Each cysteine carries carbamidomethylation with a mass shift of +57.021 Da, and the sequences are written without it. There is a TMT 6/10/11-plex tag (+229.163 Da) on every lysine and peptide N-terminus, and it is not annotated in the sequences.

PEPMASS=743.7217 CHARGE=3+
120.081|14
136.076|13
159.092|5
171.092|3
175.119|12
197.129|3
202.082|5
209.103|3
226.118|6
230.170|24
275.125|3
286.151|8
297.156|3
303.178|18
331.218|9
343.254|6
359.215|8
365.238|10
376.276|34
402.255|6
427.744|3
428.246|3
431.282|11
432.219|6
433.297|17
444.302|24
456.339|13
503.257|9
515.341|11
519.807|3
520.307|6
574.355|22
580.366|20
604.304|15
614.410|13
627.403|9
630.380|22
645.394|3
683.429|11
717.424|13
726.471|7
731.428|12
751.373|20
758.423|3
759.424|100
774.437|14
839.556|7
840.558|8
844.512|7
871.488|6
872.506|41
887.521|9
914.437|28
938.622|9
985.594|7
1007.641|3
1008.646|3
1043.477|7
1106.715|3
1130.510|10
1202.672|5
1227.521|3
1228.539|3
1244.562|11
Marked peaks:
ion	m/z
y1+ +R	175.12
y2+ +Q	303.18
y3+ +E	432.22
y4+ +A	503.26
y5+ +T	604.30
y6+ +F	751.37
y7+ +Y	914.44
y8+ +E	1043.48
y9+ +S	1130.51
y10+ +N	1244.56
b1+ +T	331.22
b2+ +I	444.30
b3+ +W	630.38
b4+ +E	759.42
b5+ +I	872.51
b6+ +I	985.59
y2-NH3+	286.15
y10-NH3+	1227.52
a4+	731.43
a5+	844.51
int. NS	202.08
immonium F	120.08
immonium Y	136.08
immonium W	159.09
intact tag	230.17
Leading candidate: TIWEIINSEYFTAEQR (90%)
Modified residues: only the fixed ones | Formula: C99[13C]4H154N23[15N]O31 | Monoisotopic mass: 2228.1316 Da | Precursor error: +5.2 ppm | Protein: Plectin (PLEC, Q15149) | Position in protein: 3060-3075 | Taxon: Homo sapiens | Measured neutral mass: 2228.143 Da | Termini: one end was not made by the enzyme

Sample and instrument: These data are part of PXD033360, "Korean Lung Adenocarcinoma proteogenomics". The sample was taken from Homo sapiens. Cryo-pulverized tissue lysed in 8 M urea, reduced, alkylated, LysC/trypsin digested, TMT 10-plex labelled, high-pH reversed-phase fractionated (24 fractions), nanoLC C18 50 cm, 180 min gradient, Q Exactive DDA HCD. Sample details: material: lung tissue; clinical group: never-smoker lung adenocarcinoma without EGFR or ALK alteration; extract: tryptic peptides, high-pH reversed-phase fraction, global proteome; fraction: 15. Digest: trypsin. Recorded with HCD fragmentation (instrument: Q Exactive).